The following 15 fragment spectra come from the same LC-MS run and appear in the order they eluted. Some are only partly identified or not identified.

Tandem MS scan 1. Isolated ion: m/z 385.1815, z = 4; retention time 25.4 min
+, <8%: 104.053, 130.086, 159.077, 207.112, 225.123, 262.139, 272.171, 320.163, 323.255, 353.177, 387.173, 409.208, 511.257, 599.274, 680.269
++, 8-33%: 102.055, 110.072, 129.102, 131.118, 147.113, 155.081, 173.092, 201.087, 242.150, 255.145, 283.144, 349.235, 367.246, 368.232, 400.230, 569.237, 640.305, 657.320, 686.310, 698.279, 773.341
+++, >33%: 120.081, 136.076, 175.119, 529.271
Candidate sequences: unidentified

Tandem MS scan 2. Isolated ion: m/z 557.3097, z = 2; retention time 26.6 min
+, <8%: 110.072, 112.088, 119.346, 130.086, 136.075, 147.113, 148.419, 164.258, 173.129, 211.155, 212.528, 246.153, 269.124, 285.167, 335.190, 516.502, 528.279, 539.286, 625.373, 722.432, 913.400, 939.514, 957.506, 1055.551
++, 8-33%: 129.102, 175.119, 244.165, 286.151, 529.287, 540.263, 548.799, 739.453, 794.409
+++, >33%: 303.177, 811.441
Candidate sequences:
  RVQQLADQR	70%
Peak annotations: 175.119: y1 +R, 303.177: y2 +Q, 957.506: y8, 625.373: b5, 811.441: b7 +AD, 939.514: b8 +Q, 285.167: y2-H2O, 286.151: y2-NH3, 794.409: b7-NH3, 548.799: precursor-NH3^2+, 112.088: imm(R-NH3)

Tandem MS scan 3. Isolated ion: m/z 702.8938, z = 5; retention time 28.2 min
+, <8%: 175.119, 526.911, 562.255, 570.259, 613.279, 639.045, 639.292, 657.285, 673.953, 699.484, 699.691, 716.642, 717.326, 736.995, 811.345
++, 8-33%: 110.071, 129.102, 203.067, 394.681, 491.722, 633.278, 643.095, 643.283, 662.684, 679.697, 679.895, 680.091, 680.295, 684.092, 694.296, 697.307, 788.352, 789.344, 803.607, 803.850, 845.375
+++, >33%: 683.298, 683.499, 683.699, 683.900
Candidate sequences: no peptide assigned

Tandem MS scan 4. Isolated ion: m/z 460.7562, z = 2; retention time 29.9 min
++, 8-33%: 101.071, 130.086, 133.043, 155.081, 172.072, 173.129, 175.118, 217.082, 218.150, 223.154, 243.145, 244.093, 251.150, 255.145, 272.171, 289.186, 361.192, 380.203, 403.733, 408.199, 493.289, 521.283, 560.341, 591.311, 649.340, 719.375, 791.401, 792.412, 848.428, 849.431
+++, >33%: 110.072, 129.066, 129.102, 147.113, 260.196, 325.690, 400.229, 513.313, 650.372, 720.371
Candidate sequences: no reliable match

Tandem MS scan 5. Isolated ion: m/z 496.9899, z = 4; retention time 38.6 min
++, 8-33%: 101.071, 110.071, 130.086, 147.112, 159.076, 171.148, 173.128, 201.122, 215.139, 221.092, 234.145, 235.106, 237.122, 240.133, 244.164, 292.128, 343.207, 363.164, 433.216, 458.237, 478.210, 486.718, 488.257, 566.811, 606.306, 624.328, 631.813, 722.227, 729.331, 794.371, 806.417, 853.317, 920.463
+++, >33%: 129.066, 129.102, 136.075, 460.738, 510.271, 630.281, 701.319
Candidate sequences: not identified

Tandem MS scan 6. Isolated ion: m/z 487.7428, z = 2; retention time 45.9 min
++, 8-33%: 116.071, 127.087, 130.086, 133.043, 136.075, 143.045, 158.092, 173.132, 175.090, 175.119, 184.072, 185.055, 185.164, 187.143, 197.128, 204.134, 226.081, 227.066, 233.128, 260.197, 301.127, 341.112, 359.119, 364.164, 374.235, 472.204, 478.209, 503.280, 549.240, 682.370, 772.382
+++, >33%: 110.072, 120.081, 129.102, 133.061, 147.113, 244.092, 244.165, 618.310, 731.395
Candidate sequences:
  QDDLDLQK	50%
Peak annotations: 147.113: y1 +K, 503.280: y4 +DLQ, 731.395: y6 +DL, 244.092: b2 +QD, 359.119: b3 +D, 472.204: b4 +L, 129.102: y1-H2O, 130.086: y1-NH3, 226.081: b2-H2O, 227.066: b2-NH3, 341.112: b3-H2O

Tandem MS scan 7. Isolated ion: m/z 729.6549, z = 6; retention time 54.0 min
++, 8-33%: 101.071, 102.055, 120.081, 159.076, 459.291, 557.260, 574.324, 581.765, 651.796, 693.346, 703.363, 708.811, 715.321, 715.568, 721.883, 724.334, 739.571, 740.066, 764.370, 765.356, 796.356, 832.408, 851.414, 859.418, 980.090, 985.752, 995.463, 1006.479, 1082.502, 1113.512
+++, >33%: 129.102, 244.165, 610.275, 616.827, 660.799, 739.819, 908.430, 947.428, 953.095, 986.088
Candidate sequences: unassigned

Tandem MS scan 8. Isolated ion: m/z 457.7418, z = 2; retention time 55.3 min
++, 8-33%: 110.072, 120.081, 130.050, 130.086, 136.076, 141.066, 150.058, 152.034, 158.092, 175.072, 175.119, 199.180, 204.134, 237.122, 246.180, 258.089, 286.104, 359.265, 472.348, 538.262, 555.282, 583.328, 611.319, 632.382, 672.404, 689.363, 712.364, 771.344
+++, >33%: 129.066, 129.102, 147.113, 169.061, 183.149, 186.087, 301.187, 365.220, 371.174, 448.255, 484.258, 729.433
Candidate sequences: unknown

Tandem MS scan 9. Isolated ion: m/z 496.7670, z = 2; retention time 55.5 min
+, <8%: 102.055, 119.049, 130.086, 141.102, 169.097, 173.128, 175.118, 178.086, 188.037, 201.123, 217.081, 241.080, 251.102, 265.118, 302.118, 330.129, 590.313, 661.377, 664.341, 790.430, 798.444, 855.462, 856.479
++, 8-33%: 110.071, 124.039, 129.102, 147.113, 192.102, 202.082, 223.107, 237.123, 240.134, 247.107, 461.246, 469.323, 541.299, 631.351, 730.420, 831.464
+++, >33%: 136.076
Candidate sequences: unknown

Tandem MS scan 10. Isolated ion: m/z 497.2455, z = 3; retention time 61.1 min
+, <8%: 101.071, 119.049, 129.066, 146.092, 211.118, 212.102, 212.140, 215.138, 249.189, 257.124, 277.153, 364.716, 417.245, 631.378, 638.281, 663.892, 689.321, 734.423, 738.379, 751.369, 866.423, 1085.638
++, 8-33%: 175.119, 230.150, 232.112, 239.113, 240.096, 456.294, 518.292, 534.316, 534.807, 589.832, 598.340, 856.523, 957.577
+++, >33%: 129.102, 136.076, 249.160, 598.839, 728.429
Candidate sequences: unidentified
Seems to contain ions of: YIQQTKPLTLER, charge 3, m/z 497.28; its peaks: 175.119: y1, 277.153: b2, 417.245: y3, 518.292: y4, 631.378: y5, 728.429: y6, 856.523: y7, 957.577: y8, 1085.638: y9

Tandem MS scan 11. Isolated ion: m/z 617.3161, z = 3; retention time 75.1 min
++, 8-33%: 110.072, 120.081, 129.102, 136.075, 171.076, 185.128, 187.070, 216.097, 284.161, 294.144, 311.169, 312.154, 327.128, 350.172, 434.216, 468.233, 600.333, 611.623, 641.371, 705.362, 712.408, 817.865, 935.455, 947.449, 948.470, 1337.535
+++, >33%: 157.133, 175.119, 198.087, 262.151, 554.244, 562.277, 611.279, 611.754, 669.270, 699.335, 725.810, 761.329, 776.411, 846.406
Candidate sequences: no peptide assigned

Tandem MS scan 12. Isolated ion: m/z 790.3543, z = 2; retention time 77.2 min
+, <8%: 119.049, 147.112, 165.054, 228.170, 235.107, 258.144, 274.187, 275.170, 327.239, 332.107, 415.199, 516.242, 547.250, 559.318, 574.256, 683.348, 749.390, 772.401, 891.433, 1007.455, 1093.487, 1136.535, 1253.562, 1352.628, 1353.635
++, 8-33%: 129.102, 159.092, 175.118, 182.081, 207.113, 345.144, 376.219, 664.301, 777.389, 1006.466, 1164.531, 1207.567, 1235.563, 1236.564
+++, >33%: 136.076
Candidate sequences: unknown

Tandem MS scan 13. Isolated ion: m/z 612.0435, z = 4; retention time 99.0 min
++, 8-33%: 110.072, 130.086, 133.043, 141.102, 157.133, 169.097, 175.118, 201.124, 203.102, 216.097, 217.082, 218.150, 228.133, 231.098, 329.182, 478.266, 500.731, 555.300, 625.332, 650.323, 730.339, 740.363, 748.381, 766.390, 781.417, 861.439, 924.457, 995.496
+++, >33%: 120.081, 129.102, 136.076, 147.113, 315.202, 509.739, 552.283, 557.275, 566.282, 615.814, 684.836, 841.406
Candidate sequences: no reliable match

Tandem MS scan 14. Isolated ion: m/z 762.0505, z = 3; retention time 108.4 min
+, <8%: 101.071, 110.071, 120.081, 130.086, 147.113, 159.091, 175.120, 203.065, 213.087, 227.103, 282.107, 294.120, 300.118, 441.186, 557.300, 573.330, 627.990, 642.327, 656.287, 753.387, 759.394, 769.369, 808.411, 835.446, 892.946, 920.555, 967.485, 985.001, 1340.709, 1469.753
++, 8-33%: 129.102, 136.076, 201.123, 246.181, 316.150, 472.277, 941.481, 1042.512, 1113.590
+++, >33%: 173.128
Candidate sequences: unassigned

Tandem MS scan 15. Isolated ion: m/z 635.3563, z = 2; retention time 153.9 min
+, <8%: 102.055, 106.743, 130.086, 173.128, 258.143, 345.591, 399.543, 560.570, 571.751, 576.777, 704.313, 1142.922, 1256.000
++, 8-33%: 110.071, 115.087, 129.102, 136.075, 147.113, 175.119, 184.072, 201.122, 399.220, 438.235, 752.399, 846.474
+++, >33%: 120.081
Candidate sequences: unidentified

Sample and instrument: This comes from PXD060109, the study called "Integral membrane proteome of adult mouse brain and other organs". Derived from Mus musculus. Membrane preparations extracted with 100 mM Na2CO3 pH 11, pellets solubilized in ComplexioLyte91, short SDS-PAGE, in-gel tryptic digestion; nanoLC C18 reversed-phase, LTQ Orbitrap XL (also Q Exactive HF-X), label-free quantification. Sample details: genotype: wild type; material: spleen; extract: integral membrane fraction (carbonate-extracted); time: adult. The protease here was trypsin.